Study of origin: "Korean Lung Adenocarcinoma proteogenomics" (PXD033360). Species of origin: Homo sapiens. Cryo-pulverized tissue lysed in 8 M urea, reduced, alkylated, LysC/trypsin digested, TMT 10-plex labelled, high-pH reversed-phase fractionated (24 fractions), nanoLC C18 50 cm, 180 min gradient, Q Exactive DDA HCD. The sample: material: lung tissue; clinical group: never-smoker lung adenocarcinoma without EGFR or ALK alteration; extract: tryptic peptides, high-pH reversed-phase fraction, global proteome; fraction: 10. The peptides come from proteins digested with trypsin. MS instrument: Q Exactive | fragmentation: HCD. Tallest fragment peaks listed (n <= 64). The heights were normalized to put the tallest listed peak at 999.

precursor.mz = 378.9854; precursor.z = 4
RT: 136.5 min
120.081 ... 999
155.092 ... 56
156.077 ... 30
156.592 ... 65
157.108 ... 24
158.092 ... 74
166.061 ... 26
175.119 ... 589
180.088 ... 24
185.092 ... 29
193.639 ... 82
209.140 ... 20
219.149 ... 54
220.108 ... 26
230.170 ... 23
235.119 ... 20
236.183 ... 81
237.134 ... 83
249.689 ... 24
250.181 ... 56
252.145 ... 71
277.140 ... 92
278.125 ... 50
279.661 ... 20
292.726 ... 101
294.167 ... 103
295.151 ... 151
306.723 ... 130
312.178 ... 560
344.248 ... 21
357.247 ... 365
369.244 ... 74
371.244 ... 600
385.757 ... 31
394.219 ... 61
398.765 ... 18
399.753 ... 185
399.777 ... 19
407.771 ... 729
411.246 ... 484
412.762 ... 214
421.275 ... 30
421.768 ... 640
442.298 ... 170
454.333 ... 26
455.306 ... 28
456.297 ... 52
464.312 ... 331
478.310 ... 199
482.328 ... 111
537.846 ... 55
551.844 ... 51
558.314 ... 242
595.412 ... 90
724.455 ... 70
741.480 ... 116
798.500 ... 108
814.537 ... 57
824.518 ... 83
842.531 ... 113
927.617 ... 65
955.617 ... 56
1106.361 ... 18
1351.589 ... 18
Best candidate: [TMT6plex]-RLLETLFVHR - 0.99
Modifications: a TMT 6/10/11-plex tag on the N-terminus
Chemical formula: C67[13C]4H118N19[15N]O16
Precursor mass error: -0.9 ppm
Backbone bonds with an ion: 9 of 9
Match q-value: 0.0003
Protein match: Very-long-chain enoyl-CoA reductase (TECR, Q9NZ01)
Residues: 141-150
Residues whose order the peaks leave open: none
Identified fragments:
* 120.081 = Imm-F
* 156.592 = y2++
* 157.108 = y1-H2O
* 158.092 = y1-NH3
* 175.119 = y1
* 193.639 = b1++
* 209.140 = internal VH-CO
* 230.170 = cleaved tag
* 237.134 = internal VH
* 250.181 = b2++
* 279.661 = y4++
* 294.167 = y2-H2O
* 295.151 = y2-NH3
* 306.723 = b3++
* 312.178 = y2
* 371.244 = b4++
* 394.219 = y3-NH3
* 411.246 = y3
* 412.762 = b5-H2O++
* 421.768 = b5++
* 478.310 = b6++
* 482.328 = b2-NH3
* 551.844 = b7++
* 558.314 = y4
* 595.412 = b3-NH3
* 724.455 = b4-NH3
* 741.480 = b4
* 814.537 = a5
* 824.518 = b5-H2O
* 842.531 = b5
* 927.617 = a6
* 955.617 = b6